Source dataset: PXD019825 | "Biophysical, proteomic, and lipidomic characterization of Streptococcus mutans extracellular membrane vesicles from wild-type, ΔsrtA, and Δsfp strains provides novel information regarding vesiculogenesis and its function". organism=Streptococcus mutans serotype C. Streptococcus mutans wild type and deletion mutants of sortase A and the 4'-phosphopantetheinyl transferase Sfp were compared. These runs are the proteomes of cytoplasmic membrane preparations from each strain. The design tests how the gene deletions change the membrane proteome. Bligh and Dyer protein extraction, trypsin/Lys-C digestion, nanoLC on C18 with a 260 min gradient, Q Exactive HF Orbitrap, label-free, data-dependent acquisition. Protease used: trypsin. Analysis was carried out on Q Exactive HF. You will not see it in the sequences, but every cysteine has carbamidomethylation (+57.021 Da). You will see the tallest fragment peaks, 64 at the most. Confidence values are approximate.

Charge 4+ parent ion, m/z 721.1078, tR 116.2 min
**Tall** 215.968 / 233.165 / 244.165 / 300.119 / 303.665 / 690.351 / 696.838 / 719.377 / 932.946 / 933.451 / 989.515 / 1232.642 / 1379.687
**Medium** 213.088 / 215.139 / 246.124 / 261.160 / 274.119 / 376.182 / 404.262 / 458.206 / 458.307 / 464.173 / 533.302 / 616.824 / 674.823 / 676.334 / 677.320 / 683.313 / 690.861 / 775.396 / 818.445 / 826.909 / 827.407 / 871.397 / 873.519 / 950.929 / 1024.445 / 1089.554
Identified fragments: 213.088 internal PD | 246.124 internal SW-CO | 274.119 internal SW | 300.119 internal PDS | 404.262 y3 | 464.173 internal DGYQ | 533.302 y4 | 616.824 y11²⁺ | 676.334 b6 | 690.351 y12²⁺ | 719.377 y5 | 775.396 b7 | 818.445 y6 | 826.909 y14²⁺ | 827.407 y14²⁺ 13C | 932.946 y16²⁺ | 933.451 y16²⁺ 13C | 989.515 y8 | 1232.642 y11 | 1379.687 y12
What it could be:
- IVDGYQVELPDSWFGSVGNVWETRK 0.90
Molecular formula: C132H193N33O40 | Theoretical neutral mass: 2880.4083 Da | Backbone bonds with an ion: 11 of 24 | Precursor neutral mass: 2880.402 Da